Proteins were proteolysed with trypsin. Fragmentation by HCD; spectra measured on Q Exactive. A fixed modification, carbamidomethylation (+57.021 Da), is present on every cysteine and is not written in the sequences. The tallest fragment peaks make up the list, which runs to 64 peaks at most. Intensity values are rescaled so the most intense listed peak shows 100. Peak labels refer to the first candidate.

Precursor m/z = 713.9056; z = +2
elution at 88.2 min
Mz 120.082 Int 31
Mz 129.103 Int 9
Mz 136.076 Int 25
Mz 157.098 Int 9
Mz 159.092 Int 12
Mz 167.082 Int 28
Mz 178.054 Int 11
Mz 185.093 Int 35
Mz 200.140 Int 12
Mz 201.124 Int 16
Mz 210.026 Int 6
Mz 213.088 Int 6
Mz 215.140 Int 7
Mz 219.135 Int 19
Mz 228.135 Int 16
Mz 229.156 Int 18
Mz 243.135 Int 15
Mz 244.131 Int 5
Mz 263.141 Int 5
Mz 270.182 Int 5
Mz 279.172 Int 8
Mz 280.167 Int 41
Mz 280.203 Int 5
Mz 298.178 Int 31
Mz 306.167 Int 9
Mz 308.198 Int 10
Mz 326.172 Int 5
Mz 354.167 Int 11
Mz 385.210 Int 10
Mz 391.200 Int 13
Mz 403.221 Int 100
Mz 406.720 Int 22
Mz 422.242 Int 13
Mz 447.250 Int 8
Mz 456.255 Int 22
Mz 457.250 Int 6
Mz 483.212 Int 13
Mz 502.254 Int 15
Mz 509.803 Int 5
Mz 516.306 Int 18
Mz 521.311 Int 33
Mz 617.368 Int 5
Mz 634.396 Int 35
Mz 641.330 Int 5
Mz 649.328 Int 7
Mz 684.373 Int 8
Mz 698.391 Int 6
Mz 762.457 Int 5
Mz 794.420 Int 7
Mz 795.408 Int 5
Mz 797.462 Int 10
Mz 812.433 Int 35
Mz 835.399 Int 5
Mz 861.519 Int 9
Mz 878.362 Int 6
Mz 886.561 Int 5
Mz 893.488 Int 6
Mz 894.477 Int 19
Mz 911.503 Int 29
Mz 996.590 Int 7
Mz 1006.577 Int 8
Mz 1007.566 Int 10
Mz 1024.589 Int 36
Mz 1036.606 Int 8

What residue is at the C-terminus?
Serine (S)

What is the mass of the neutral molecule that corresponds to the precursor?
1425.797 Da, where the mass equals 2 times (m/z − 1.00728).

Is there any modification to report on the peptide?
None.

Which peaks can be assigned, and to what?
219.135	y2 +LS
306.167	y3 +S
403.221	y4 +P
516.306	y5 +L
1036.606	y10
228.135	b2 +QV
391.200	b3 +Y
698.391	b6 +PPI
812.433	b7 +N
911.503	b8 +V
1024.589	b9 +L
201.124	y2-H2O
385.210	y4-H2O
794.420	b7-H2O
795.408	b7-NH3
893.488	b8-H2O
894.477	b8-NH3
1006.577	b9-H2O
1007.566	b9-NH3
200.140	a2
996.590	a9
157.098	internal PS-CO
167.082	internal PS-H2O
185.093	internal PS
263.141	internal VY
280.167	internal LPS-H2O
298.178	internal LPS
308.198	internal PPI
422.242	internal PPIN
457.250	internal VYPP
521.311	internal PPINV
634.396	internal PPINVL
136.076	Imm-Y

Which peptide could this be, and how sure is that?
{"QVYPPINVLPSLS": "99%"}

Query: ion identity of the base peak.
m/z: 403.221 | Ion: y4 | Description: the last 4 residues (PSLS), charge 1+

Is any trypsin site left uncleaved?
No, none.

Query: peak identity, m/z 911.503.
The signal at m/z 911.503 is annotated b8: the first 8 residues (QVYPPINV), charge 1+.

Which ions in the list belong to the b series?
b2, b3, b6, b7, b8 and b9.